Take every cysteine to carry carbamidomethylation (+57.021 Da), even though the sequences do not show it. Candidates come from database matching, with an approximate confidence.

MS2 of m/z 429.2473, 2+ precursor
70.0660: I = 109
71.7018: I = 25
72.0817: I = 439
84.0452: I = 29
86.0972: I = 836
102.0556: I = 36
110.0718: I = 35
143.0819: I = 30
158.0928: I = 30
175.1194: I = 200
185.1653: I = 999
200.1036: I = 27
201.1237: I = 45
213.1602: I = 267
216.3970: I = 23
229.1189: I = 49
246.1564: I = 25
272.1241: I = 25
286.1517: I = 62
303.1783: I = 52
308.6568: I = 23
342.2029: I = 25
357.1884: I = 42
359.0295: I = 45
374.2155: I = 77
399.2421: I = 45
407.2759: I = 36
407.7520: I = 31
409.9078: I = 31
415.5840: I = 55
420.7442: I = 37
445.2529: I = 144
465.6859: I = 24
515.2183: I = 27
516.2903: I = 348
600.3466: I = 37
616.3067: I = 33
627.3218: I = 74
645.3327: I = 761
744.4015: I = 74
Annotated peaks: 185.1653 [a2], 86.0972 [imm L/I], 645.3327 [y6], 72.0817 [imm V], 516.2903 [y5], 213.1602 [b2], 175.1194 [y1], 445.2529 [y4], 374.2155 [y3], 744.4015 [y7], 627.3218 [y6-H2O], 286.1517 [y2-NH3], 303.1783 [y2], 229.1189 [internal VE], 201.1237 [internal VE-CO], 357.1884 [y3-NH3], 102.0556 [imm E], 143.0819 [internal AA], 158.0928 [y1-NH3], 84.0452 [imm E-H2O], 200.1036 [internal AQ], 342.2029 [b3], 272.1241 [internal EAA]
Potential peptides:
1. LVEAAAQR	firm, 99%
Mods: none | Calculated monoisotopic mass: 856.4767 Da | Error: +3.9 ppm | Share of listed intensity explained: 88% | Protein: Transketolase (tktA, A0A0S4KS21) | Location: 458-465 | Taxon: Candidatus Nitrospira | Precursor neutral mass: 856.480 Da | Order not shown by the fragments: none

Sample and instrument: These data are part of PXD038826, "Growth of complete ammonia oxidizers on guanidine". This one is from Candidatus Nitrospira inopinata. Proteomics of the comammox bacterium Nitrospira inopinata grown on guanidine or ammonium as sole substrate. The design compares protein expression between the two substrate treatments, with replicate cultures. The proteins had been digested by trypsin. Note that the data were acquired on Q Exactive HF with HCD fragmentation.